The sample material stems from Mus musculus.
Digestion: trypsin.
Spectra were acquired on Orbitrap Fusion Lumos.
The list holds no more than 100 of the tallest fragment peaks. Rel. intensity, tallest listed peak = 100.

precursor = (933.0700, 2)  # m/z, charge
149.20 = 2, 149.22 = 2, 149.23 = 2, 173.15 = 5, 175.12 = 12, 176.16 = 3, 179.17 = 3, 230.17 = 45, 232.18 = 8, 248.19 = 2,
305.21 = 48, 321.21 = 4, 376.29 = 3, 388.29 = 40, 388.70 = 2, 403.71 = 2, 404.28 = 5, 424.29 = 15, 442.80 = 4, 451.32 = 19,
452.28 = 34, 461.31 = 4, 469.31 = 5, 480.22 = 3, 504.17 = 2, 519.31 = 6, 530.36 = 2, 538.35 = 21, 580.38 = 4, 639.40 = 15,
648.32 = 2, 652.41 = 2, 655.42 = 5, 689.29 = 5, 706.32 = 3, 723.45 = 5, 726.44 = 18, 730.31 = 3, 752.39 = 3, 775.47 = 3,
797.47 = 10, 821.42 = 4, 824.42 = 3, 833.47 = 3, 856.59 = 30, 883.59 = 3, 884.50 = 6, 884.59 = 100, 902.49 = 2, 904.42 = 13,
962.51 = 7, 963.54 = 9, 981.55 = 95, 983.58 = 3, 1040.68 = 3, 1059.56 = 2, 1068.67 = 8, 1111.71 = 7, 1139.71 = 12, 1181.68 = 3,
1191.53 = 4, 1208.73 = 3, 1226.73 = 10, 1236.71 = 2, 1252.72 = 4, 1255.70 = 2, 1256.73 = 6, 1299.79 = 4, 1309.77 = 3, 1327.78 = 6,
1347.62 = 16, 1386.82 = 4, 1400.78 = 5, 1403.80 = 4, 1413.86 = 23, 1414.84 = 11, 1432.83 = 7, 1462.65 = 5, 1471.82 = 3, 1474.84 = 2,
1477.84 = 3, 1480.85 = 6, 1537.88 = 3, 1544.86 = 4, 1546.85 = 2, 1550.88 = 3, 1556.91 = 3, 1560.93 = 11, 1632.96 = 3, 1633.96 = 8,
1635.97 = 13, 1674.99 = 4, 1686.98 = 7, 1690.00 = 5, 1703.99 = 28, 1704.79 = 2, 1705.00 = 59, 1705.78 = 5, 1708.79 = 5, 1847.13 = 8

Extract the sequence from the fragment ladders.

For precursor m/z 933.0700 and charge 2+: neutral mass 1864.125 Da.

y series, read from the C-terminus, beginning at water plus a proton (19.018):
y1 451.32: +432.30 = K(+304.21)
y2 538.35: +87.03 = S
y3 639.40: +101.05 = T
y4 726.44: +87.04 = S
y5 797.47: +71.03 = A
y6 884.50: +87.03 = S
y7 981.55: +97.05 = P
y8 1413.86: +432.31 = K(+304.21)
Step from the last y ion to MH+: 451.27 = F with the terminal +304.21

b ladder, starting at 1.007 for a proton, read from the N-terminus:
b1 452.28: +451.27 = F with the terminal +304.21
b2 884.59: +432.31 = K(+304.21)
b4 1068.67: +184.08 = maybe P + S; order not shown
b5 1139.71: +71.04 = A
b6 1226.73: +87.02 = S
b7 1327.78: +101.05 = T
Last b ion to MH+ minus water: 519.34 = maybe K(+304.21) + S; order not shown

Calculated mass 1864.124 Da; matched peptide [+304.2071]-FK[+304.2071]PSASTSK[+304.2071].

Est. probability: 99%
Fragment ions: 451.32 y1, 538.35 y2, 639.40 y3, 726.44 y4, 797.47 y5, 884.50 y6, 981.55 y7, 1413.86 y8, 452.28 b1, 884.59 b2, 1068.67 b4, 1139.71 b5, 1226.73 b6, 1327.78 b7, 963.54 y7-H2O, 1208.73 b6-H2O, 1309.77 b7-H2O, 424.29 a1, 856.59 a2, 1040.68 a4, 1111.71 a5, 1299.79 a7, 530.36 K[+304.2071]P internal, 305.21 whole tag